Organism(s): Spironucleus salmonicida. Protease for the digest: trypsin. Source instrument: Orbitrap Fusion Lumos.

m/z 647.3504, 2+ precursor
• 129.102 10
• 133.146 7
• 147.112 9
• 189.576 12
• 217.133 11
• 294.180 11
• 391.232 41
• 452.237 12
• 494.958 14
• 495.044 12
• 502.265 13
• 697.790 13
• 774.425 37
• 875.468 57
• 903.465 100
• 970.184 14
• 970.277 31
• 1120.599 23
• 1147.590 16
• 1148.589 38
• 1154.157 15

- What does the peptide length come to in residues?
  A total of 10 residues.

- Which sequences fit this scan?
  {"VYRQVQEPFK": 0.99}

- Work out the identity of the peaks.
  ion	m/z
y1	147.112
y2	294.180
y3	391.232
y7	875.468
b6	774.425
b7	903.465
b7(2+)	452.237
b9	1147.590
y1-H2O	129.102
y4-H2O	502.265

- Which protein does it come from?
  Annexin (SS50377_10477, V6LZS9), residues 199 to 208.

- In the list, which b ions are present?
  b6, b7 and b9.

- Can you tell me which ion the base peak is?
  m/z 903.465 corresponds to b7, i.e. the first 7 residues (VYRQVQE), charge 1+.